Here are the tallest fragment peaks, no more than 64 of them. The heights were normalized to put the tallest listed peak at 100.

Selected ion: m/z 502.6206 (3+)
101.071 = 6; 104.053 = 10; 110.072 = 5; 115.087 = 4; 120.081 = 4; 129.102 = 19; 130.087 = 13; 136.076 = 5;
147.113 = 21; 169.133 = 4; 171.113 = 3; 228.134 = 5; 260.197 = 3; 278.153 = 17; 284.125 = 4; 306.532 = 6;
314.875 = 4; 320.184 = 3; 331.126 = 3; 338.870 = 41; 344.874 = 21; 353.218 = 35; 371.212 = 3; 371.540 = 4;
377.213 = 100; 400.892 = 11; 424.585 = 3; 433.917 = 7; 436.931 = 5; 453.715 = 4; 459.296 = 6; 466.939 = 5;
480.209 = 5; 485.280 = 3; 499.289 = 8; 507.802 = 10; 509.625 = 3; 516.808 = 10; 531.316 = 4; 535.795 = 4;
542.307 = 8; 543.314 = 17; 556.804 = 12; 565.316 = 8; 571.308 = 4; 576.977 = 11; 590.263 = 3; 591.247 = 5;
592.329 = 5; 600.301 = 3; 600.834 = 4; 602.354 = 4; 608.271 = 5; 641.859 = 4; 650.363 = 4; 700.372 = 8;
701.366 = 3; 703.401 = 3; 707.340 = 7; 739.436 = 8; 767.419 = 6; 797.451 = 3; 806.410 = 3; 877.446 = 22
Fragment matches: imm(Q) 101.07, y1-H2O 129.10, y1-NH3 130.09, y1 147.11, y2 260.20, b6^2 320.18, b4 485.28, b5 542.31, y5 543.31, y7 739.44, b7 767.42
Possible peptides:
#1 SRIQGPQPVPGEIK [very likely]
PTMs: none; Molecular formula: C66H112N20O20; Calculated mass: 1504.8362 Da; Bond coverage: 7 of 13; Protein: Mitochondrial 2-oxodicarboxylate carrier (Slc25a21, Q8BZ09); Residues: 232-245; Neutral mass: 1504.840 Da; Order taken from the database: S1-Q4, P8-V9, P10-E12

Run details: The sample was prepared from Mus musculus. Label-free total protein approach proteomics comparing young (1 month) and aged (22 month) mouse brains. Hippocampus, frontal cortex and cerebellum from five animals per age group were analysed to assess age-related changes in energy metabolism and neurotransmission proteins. Sample conditions: strain: C57BL/10J; extract: SDS lysate, MED FASP LysC and trypsin digest. Proteolysis was carried out with trypsin. Data were collected with HCD fragmentation on Q Exactive HF.